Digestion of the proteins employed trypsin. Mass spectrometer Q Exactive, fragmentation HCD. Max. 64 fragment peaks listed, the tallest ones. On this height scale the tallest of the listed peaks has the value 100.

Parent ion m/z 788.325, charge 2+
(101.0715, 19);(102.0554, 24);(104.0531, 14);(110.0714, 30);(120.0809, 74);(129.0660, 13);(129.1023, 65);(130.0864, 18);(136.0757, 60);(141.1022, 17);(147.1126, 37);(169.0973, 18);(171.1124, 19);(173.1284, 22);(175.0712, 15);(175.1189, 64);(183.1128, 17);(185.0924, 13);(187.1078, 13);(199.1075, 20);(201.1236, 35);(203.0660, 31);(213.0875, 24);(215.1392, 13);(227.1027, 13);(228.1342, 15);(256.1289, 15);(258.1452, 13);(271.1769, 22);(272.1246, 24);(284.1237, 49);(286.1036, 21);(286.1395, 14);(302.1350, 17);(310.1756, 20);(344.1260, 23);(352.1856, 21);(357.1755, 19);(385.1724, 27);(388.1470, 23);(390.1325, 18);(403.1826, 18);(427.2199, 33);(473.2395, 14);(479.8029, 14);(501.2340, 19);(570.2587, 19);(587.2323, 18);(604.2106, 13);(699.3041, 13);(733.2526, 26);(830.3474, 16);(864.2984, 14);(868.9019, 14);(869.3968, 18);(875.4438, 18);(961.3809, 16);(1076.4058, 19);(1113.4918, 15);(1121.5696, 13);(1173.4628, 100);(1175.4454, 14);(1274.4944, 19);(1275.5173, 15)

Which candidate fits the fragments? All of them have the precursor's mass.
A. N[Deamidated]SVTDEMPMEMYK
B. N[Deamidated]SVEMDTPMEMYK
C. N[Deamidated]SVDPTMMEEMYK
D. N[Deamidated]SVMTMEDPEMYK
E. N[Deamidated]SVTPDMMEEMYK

E
Compare the matched b and y ions: 9 for A, 6 for B, 9 for C, 6 for D and 13 for E.

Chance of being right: 98%
Fragment assignments:
* 147.1126 = y1
* 310.1756 = y2
* 570.2587 = y4
* 699.3041 = y5
* 830.3474 = y6
* 961.3809 = y7
* 1076.4058 = y8
* 1173.4628 = y9
* 587.2323 = y9²⁺
* 1274.4944 = y10
* 203.0660 = b2
* 302.1350 = b3
* 403.1826 = b4
* 129.1023 = y1-H2O
* 130.0864 = y1-NH3
* 284.1237 = b3-H2O
* 385.1724 = b4-H2O
* 175.0712 = a2
* 344.1260 = int. PDM
* 390.1325 = int. MEE
* 604.2106 = int. PDMME
* 733.2526 = int. PDMMEE
* 102.0554 = immonium E
* 104.0531 = immonium M
* 136.0757 = immonium Y